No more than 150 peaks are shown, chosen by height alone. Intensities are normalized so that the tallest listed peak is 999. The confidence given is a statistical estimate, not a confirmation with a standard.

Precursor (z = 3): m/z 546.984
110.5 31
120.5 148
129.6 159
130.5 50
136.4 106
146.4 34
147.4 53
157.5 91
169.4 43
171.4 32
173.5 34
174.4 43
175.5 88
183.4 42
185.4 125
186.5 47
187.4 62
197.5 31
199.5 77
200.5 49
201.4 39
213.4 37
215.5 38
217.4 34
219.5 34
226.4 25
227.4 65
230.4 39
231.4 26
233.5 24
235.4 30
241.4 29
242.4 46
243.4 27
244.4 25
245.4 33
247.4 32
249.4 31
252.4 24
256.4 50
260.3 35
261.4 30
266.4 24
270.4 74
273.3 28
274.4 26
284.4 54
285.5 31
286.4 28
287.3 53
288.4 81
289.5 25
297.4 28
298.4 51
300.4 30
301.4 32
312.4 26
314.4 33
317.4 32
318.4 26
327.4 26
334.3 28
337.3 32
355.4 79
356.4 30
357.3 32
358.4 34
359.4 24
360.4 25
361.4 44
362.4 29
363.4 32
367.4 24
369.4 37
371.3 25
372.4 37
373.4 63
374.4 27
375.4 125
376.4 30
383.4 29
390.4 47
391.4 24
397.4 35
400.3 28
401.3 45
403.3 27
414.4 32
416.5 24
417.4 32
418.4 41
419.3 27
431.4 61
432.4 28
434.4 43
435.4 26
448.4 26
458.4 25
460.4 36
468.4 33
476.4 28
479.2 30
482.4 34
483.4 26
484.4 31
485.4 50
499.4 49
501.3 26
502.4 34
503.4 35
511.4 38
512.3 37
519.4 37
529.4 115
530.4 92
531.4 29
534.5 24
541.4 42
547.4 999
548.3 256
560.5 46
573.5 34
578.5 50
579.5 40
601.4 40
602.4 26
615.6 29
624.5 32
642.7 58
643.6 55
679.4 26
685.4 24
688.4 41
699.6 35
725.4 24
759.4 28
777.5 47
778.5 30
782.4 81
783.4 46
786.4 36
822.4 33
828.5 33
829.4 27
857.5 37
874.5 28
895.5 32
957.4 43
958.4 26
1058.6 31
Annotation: 120.5 -> immonium F, 136.4 -> immonium Y, 175.5 -> y1+, 782.4 -> y7+, 355.4 -> b3+, 431.4 -> y4+, 578.5 -> y5+, 242.4 -> b2+, 783.4 -> y7+ iso1, 699.6 -> y12++, 895.5 -> y8+, 1058.6 -> y9+, 448.4 -> y8++, 360.4 -> y3+, 725.4 -> y6+
ID: IKLPEYLGFFAGKR, probability 0.99
Chemical formula: C80H123N19O18; Calculated monoisotopic mass: 1637.9293 Da; Explained intensity: 12%; Bond coverage: 10 of 13; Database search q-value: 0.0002; Precursor neutral mass: 1637.930 Da; Residues whose order the peaks leave open: I1-K2, P4-E5, G12-K13

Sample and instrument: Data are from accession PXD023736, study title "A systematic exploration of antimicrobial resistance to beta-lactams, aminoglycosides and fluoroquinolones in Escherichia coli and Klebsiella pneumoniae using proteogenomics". The analysed material came from Escherichia coli. Clinical Escherichia coli and Klebsiella pneumoniae isolates were profiled by whole genome sequencing, broth microdilution susceptibility testing and shotgun proteomics to see which antimicrobial resistance proteins can be detected by LC-MS/MS and explain resistance to beta-lactams, aminoglycosides and fluoroquinolones. Protein abundances, including porins, were compared between resistant and susceptible isolates. Conditions of this sample: material: cell pellet; medium: Mueller-Hinton II broth; time: overnight culture. Peptides were produced with trypsin as the protease. Setup: Orbitrap Fusion Lumos, HCD. Low-resolution MS/MS; allow 0.5 m/z on fragment masses.